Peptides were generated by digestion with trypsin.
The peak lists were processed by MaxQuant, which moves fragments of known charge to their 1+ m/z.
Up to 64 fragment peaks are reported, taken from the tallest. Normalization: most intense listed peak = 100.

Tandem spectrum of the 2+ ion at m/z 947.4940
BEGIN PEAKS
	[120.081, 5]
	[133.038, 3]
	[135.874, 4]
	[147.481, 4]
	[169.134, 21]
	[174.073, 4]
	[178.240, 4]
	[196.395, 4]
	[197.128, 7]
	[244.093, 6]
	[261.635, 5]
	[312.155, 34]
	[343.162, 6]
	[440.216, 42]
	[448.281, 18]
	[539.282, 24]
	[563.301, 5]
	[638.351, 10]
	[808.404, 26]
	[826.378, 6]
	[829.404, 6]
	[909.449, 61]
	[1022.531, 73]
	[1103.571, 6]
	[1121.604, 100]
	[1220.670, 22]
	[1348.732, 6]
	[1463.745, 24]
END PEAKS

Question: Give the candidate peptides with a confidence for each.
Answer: FSPVDQVVLTSSADSTIK
ID confidence: near certain
Could also be: none found

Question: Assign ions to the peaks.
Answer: 120.081 imm. F; 169.134 internal PV-CO; 197.128 internal PV; 244.093 internal DQ; 312.155 internal PVD; 343.162 internal VDQ; 440.216 internal PVDQ; 448.281 y4+; 539.282 internal PVDQV; 563.301 y5+; 638.351 internal PVDQVV; 808.404 y8+; 909.449 y9+; 1022.531 y10+; 1121.604 y11+; 1220.670 y12+; 1348.732 y13+; 1463.745 y14+

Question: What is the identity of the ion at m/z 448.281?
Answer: The m/z 448.281 peak is y4+, meaning the last 4 residues (STIK), charge 1+.

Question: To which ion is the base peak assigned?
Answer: What appears at m/z 1121.604 is y11+, namely the last 11 residues (VLTSSADSTIK), charge 1+.

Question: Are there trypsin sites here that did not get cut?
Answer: Zero.

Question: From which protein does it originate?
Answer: Transducin beta-like protein 3 (LOC118264413, A0A9R0CXL9, Spodoptera frugiperda), residues 528 to 545; number of other genes with the same peptide: 2.